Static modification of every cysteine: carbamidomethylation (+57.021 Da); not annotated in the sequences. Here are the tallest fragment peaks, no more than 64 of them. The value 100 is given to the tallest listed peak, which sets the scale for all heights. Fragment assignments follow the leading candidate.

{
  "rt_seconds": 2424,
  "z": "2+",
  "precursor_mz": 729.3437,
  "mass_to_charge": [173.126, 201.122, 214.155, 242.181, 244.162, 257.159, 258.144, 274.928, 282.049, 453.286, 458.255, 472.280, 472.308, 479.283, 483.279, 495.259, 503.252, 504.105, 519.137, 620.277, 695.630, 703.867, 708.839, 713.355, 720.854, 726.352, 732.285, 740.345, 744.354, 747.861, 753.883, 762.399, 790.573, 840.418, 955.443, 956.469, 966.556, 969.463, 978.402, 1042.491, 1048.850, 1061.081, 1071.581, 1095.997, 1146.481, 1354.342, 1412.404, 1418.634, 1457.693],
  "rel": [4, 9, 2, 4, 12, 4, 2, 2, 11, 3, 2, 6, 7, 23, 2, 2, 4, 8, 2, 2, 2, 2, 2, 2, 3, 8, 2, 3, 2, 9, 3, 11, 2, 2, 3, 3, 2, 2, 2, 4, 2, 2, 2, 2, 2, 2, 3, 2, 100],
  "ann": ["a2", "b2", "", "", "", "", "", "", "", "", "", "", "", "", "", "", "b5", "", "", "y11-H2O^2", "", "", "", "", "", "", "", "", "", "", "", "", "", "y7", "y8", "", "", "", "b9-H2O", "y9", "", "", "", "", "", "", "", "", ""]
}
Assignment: LSTNSDQSYSISR
Probability: 0.90
Molecular formula: C59H96N18O25
Calculated monoisotopic mass: 1456.6794 Da
Mass error: -4.5 ppm
Share of listed intensity explained: 10%
Cleavages seen: 4 of 12
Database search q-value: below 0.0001
Source protein: Predicted inorganic polyphosphate/ATP-NAD kinase (CPM_0378, A0A1N5SZ05)
Residues: 25-37
Taxon: Cuniculiplasma divulgatum
Neutral mass: 1456.673 Da
Order not shown by the fragments: L1-S2, T3-N4, Q7-R13

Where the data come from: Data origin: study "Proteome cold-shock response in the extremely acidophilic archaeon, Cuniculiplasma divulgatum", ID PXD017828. The sample is from Cuniculiplasma divulgatum. The study asks how the acidophilic archaeon Cuniculiplasma divulgatum responds to a short cold shock. Triplicate exponential cultures grown at 37 °C were split; one half was placed at 0 °C for 3 h while the other half stayed at 37 °C, and intracellular proteomes were compared by label-free quantification. Sample details: strain: S5 (JCM 30642T); material: cells; medium: modified DSMZ medium 88. Proteins were subjected to digestion with trypsin.